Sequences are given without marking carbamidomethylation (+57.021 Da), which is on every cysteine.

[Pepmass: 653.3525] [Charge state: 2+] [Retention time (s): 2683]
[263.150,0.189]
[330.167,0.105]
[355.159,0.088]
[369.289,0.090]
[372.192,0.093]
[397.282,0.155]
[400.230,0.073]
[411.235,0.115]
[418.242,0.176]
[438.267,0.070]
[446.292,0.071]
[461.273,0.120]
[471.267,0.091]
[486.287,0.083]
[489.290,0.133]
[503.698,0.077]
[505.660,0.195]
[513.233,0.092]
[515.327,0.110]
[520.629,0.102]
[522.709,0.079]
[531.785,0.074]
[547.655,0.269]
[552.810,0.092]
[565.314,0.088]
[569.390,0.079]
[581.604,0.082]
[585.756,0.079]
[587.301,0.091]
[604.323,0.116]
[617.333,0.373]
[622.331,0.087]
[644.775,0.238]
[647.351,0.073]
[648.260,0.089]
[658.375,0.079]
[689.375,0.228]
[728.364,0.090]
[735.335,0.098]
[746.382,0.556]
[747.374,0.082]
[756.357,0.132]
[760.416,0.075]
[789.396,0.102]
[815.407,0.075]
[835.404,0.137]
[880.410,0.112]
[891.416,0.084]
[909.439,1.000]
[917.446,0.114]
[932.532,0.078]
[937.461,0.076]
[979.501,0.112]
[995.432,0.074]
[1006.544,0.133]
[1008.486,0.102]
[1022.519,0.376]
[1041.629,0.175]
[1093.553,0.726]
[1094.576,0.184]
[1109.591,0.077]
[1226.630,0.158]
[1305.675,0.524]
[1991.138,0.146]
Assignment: LVALYEQAGVSR
Estimated probability: 99%
Other possibilities: none in contention
Modifications: none; Calculated mass: 1304.7089 Da; Mass error: -14.1 ppm; Matched intensity: 39%; Bond coverage: 6 of 11; Order not fixed by the main ion series: L1-V2, Q7-A8, G9-R12
Matched peaks: b4 (397.28); y4-18 (400.23); y4 (418.24); y5-18 (471.27); y6 (617.33); b6 (689.38); y7-18 (728.36); y7 (746.38); y8-18 (891.42); y8 (909.44); y9 (1022.52); y10 (1093.55)

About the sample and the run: Peptides were generated by digestion with trypsin. Acquisition instrument: timsTOF Pro.